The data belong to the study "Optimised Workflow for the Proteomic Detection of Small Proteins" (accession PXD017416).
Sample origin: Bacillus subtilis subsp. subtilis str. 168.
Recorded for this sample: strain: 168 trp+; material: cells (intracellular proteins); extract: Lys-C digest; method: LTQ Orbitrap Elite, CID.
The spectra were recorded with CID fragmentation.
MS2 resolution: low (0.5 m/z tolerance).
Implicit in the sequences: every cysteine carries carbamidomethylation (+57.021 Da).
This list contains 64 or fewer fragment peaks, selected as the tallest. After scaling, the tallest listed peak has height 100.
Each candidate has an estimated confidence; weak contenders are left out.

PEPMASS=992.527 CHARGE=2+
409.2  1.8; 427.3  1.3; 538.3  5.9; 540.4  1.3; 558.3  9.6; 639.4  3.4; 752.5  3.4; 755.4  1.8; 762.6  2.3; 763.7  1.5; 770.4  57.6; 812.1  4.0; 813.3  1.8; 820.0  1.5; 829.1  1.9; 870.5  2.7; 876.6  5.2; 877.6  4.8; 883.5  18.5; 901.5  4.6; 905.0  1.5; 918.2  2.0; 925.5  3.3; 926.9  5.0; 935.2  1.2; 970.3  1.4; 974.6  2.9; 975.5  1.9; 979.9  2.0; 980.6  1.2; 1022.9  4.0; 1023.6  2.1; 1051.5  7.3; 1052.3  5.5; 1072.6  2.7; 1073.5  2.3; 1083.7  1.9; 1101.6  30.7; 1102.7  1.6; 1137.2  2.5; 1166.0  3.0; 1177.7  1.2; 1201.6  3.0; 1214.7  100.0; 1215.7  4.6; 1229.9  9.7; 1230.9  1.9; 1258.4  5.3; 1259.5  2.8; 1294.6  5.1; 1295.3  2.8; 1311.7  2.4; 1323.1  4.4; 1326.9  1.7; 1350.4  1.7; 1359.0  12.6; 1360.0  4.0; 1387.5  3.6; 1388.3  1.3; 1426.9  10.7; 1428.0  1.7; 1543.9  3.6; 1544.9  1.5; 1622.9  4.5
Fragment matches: 558.3 = y5, 770.4 = y7 +PD, 1543.9 = y14, 901.5 = b8, 1101.6 = b10 +SL, 1214.7 = b11 +L, 1311.7 = b12 +P, 1426.9 = b13 +D, 1622.9 = b15 +PV, 752.5 = y7-H2O, 883.5 = y8 or b8-H2O, 1102.7 = b10 isotope, 1215.7 = b11 isotope, 1428.0 = b13 isotope, 1544.9 = y14 isotope
Top candidate: VEVIGCSRSLLPDPVETL, probability 99%
Modified residues: only the fixed ones | Elemental formula: C86H146N22O29S | Share of listed intensity explained: 62% | Source protein: Thiazole synthase (thiG, O31618) | Protein's organism: Bacillus subtilis | Precursor neutral mass: 1983.039 Da | Termini: one end was not made by the enzyme | Residues the ladder does not order: V1-I4, G5-R8, S9-L10, P14-V15, E16-L18